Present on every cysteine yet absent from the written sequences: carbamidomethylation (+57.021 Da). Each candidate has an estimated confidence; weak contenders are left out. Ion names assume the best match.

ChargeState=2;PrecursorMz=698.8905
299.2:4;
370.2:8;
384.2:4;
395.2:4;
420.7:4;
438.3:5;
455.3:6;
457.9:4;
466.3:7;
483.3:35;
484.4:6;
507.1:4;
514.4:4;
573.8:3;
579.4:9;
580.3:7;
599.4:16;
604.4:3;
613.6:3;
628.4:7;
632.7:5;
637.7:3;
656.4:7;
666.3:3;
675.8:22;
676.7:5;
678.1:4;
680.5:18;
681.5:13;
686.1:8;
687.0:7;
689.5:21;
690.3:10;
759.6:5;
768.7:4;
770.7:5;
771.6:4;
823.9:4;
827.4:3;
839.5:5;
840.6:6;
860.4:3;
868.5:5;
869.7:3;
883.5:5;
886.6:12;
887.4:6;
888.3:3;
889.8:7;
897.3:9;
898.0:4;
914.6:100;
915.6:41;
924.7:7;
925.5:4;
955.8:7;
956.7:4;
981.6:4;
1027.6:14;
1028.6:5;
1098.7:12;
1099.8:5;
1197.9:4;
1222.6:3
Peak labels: 689.5 [y5]; 914.6 [y7 +PQ]; 457.9 [y7++]; 1027.6 [y8 +L]; 514.4 [y8++]; 1098.7 [y9 +A]; 599.4 [y10++ +V]; 299.2 [b3 +AQV]; 370.2 [b4 +A]; 483.3 [b5 +L]; 580.3 [b6 +P]; 868.5 [b8 +QC]; 981.6 [b9 +L]; 1222.6 [b11 +QL]; 466.3 [b5-NH3]; 455.3 [a5]; 680.5 [a7]; 484.4 [b5 iso1]; 690.3 [y5 iso1]; 915.6 [y7 iso1]; 1028.6 [y8 iso1]; 1099.8 [y9 iso1]
Sequence: AQVALPQCLQLR
Estimated probability: 99%
Modifications: only the fixed ones
Calculated monoisotopic mass: 1395.7657 Da
Mass error: +0.6 ppm
Matched intensity: 58%
Cleavages seen: 9 of 11
From protein: Suppressor of forked domain-containing protein (CHLRE_12g506050v5, A0A2K3D2X4)
Organism: Chlamydomonas reinhardtii

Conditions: Sample origin: Chlamydomonas reinhardtii. Sample conditions: run type: fraction series; strain: UTEX 2337 (cell wall-less); material: whole cells; extract: nuclear extract (CelLytic PN kit); method: size exclusion fractionation (BioSep-SEC-s4000), Orbitrap Fusion; fraction: 27. Proteolytic enzyme: trypsin. Expect fragment mass errors of up to 0.5 m/z.